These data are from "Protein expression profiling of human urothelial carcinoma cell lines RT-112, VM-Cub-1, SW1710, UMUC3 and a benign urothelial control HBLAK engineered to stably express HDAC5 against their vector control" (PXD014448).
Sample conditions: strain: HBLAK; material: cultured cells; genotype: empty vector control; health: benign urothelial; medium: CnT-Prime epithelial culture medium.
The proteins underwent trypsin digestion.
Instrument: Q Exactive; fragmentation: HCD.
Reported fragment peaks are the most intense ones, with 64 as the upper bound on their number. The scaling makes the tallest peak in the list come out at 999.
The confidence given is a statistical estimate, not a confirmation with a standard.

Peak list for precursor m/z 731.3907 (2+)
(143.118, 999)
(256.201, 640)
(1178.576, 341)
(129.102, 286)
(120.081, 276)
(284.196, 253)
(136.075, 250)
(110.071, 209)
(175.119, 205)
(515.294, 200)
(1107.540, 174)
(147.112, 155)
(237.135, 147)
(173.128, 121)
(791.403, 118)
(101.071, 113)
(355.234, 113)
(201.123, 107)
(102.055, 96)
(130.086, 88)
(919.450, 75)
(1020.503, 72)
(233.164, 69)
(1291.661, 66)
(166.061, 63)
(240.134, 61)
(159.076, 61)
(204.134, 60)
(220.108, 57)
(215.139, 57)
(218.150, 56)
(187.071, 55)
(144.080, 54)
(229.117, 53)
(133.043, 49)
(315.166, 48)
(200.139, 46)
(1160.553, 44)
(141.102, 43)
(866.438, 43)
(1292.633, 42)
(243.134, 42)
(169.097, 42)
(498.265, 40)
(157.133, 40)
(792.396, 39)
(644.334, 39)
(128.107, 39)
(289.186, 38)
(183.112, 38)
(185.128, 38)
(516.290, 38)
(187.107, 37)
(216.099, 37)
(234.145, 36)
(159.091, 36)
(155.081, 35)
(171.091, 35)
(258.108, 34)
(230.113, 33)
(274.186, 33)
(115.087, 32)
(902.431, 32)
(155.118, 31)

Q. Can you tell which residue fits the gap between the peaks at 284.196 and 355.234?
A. The match is alanine (A): gap 71.038, residue mass 71.037.

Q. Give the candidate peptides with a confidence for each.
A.
1) [Carbamidomethyl]-ILASTQFEPTAAR	85%
2) anything else	15%

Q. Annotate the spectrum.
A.
101.071	immonium Q
102.055	immonium E
120.081	immonium F
143.118	a1
157.133	internal-LA-CO
159.076	internal-AS
175.119	y1
185.128	internal-LA
230.113	internal-TQ
256.201	a2
284.196	b2
355.234	b3
498.265	y5-NH3
515.294	y5
644.334	y6
791.403	y7
902.431	y8-NH3
1020.503	y9
1107.540	y10
1178.576	y11
1291.661	y12

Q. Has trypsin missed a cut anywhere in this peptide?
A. None were missed.

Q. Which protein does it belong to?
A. Endoplasmic reticulum aminopeptidase 1 (ERAP1, Q9NZ08), residues 176 to 188.

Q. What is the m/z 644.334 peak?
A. You are looking at y6 at m/z 644.334, which corresponds to the last 6 residues (EPTAAR), charge 1+.